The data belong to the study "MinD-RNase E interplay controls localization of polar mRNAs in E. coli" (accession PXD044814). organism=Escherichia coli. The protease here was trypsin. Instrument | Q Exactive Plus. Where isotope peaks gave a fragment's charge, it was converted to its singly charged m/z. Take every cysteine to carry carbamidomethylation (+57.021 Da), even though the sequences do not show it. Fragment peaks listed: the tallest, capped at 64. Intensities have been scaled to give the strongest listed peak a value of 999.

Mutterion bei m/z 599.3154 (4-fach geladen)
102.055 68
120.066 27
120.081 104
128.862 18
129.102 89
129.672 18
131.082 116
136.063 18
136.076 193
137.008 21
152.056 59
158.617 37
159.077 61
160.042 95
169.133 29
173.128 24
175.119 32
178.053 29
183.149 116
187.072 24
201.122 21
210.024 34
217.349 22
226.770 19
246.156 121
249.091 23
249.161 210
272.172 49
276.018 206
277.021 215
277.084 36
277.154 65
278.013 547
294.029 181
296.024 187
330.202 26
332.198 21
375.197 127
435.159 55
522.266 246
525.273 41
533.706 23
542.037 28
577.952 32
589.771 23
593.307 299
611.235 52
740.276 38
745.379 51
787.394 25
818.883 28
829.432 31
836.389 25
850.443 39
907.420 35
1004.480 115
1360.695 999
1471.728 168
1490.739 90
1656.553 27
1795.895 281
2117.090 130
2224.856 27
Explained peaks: 593.307 (y5) | 522.266 (y4) | 249.161 (a2) | 136.076 (immonium Y) | 375.197 (y3) | 246.156 (y2) | 1004.480 (y10) | 120.081 (immonium F) | 102.055 (immonium E) | 277.154 (b2) | 907.420 (y9) | 175.119 (y1) | 836.389 (y8)
Proposed sequence: LYTALRGTDKTVAPAGGEAFEAR, probability 0.90
Mass error: -0.6 ppm; Share of listed intensity explained: 26%; Backbone bonds with an ion: 9 of 22; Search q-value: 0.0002; From protein: Cysteine--tRNA ligase (cysS, Q8XCT9); Residues: 319-341; Precursor neutral mass: 2393.232 Da; Residues the ladder does not order: L1-Y2, T3-A13, G16-E18